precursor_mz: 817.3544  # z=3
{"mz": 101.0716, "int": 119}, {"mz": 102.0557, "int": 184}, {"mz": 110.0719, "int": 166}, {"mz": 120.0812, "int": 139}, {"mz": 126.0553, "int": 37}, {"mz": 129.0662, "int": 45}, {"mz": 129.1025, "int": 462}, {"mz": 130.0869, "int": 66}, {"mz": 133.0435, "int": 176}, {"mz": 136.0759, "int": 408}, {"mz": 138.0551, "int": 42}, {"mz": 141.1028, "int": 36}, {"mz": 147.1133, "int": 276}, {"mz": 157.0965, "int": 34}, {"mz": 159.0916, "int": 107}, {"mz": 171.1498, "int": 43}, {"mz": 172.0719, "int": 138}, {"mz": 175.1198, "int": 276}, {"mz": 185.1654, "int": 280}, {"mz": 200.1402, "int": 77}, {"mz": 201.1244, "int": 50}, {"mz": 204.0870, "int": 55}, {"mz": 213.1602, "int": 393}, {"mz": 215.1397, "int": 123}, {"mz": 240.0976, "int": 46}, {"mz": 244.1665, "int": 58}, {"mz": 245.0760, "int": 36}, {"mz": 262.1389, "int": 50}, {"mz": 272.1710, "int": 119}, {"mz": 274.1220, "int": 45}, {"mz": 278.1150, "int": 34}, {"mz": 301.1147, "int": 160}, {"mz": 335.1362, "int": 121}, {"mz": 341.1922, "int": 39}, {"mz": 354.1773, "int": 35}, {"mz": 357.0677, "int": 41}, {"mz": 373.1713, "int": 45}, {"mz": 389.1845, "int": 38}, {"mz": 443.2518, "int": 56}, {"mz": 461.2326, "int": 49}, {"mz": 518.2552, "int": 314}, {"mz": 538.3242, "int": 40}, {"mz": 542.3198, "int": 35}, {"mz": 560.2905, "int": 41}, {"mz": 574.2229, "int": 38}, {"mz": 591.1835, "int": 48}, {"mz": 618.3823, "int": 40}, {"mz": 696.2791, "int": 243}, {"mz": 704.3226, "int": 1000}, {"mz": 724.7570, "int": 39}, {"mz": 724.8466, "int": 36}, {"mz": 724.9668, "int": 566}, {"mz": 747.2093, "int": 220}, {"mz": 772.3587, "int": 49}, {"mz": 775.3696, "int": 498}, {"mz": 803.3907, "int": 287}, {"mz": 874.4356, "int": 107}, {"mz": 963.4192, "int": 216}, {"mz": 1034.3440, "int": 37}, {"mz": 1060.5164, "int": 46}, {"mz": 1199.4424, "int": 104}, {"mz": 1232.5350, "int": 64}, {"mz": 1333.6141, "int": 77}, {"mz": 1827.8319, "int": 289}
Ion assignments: y(1)+ +K 147.11, y(2)+ +D 262.14, y(4)+ +AQ 461.23, y(5)+ +G 518.26, y(7)+ +GE 704.32, y(8)+ +V 803.39, y(9)+ +C[+57.0215] 963.42, b(2)+ +IV 213.16, y(1)-H2O+ 129.10, y(1)-NH3+ 130.09, y(3)-NH3+ 373.17, b(5)-H2O+ 538.32, a(2)+ 185.17, VITE internal 443.25, Q immonium 101.07, E immonium 102.06, C(cam) immonium 133.04
Interpretation: IVITEVDDDDDEQC[+57.0215]VGEGAQDK - 90%
Share of listed intensity explained: 44%
Bonds covered: 8 of 21
Source protein: RNA polymerase II-associated protein 3 (30J2.25, Q585V5)
Location: 208-229
Taxon: Trypanosoma brucei
Measured neutral mass: 2449.041 Da
Stretches of unproven order: I1-V2, I3-Q13, G16-E17, A19-Q20

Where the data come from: Sample origin: Trypanosoma brucei. Recorded for this sample: material: cells; time: bloodstream form. Enzyme used for proteolysis: trypsin. Recorded on Q Exactive. Multiply charged fragments may be listed at their singly charged m/z, since the data were charge-deconvoluted.